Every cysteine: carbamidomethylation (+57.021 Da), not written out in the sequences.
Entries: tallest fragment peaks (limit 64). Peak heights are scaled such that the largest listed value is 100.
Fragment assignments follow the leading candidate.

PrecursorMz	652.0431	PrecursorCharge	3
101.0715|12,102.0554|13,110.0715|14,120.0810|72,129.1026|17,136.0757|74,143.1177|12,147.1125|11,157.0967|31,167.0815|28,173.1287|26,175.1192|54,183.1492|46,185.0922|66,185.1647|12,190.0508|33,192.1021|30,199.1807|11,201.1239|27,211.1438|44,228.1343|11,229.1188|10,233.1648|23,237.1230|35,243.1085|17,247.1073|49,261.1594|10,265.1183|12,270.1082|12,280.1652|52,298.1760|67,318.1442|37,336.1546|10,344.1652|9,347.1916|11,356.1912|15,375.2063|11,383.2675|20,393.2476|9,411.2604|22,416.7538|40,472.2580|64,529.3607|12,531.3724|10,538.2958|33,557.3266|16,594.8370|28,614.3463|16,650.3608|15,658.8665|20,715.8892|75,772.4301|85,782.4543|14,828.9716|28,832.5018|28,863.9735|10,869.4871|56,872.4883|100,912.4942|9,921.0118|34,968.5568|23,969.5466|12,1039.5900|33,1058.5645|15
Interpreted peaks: {"immonium Q": 101.07, "int PS-28": 157.10, "int PS-18": 167.08, "int SI-28": 173.13, "y1": 175.12, "a2": 183.15, "int PS": 185.09, "int SI": 201.12, "b2": 211.14, "int LN": 228.13, "int NQ": 243.11, "b3-18": 280.17, "b3": 298.18, "int LNQ": 356.19, "a4": 383.27, "b4-18": 393.25, "b4": 411.26, "y7^2": 416.75, "y10^2": 538.30, "y11^2": 594.84, "y17^3": 614.35, "y12^2": 658.87, "y13^2": 715.89, "y14^2": 772.43, "y15^2": 828.97, "y7": 832.50, "y16-17^2": 863.97, "y16^2": 872.49, "y17-17^2": 912.49, "y17^2": 921.01, "y10-17": 1058.56}
Peptide call: LPSILNQLGADSLTSLRR
Reliability: near certain
Formula: C84H148N26O27
Intensity explained: 58%
From protein: Transcription factor BTF3 (BTF3, P20290)
Neutral mass: 1953.107 Da
Order taken from the database: G9-D11, S12-R17

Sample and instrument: Species of origin: Homo sapiens. Tandem mass spectra were obtained by HCD.